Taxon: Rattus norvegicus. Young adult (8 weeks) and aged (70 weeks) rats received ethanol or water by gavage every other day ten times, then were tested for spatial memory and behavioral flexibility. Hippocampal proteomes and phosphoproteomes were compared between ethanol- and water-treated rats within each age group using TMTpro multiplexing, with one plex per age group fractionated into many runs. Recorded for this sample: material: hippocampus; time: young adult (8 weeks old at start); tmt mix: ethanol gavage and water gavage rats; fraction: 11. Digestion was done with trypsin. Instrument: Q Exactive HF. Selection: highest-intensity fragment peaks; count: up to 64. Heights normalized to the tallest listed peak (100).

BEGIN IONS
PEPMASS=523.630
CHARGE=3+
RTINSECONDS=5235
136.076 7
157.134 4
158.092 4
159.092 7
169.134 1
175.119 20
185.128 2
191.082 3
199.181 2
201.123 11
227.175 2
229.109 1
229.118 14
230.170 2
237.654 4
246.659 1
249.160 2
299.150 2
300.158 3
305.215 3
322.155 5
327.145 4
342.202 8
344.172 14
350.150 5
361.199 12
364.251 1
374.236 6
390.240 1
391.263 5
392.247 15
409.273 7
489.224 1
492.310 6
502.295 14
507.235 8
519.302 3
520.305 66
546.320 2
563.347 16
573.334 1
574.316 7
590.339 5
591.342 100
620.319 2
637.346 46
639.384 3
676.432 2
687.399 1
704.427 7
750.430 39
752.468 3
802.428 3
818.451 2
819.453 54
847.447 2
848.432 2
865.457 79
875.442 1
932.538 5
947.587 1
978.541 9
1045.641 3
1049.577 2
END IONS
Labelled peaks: 175.12 y1, 361.20 y2, 637.35 y4, 750.43 y5, 865.46 y6, 978.54 y7, 1049.58 y8, 392.25 b1, 520.31 b2, 591.34 b3, 704.43 b4, 819.45 b5, 932.54 b6, 158.09 y1-NH3, 344.17 y2-NH3, 507.24 y3-NH3, 620.32 y4-NH3, 847.45 y6-H2O, 848.43 y6-NH3, 502.30 b2-H2O, 573.33 b3-H2O, 574.32 b3-NH3, 687.40 b4-NH3, 802.43 b5-NH3, 364.25 a1, 492.31 a2, 563.35 a3, 676.43 a4, 157.13 internal AI-CO, 185.13 internal AI, 199.18 internal LL-CO, 201.12 internal ID-CO, 227.18 internal LL, 229.12 internal ID, 300.16 internal AID, 322.16 internal YW-CO, 342.20 internal IDL, 350.15 internal YW, 390.24 internal LLY, 136.08 Imm-Y, 159.09 Imm-W, 305.22 cleaved tag
Likeliest peptide: (tmtpro)-SQAIDLLYWR
How sure: 0.99
Other contenders: none in contention
PTMs: a TMTpro tag on the N-terminus
Chemical formula: C67[13C]7H114N16[15N]2O19
Calculated monoisotopic mass: 1567.8683 Da
Explained intensity: 90%
Cleavages seen: 8 of 9
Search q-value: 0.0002
From protein: Isoform RTN1-S of Reticulon-1 (Rtn1, Q64548-2)
Location: 19-28
Species: Rattus norvegicus
Neutral mass: 1567.868 Da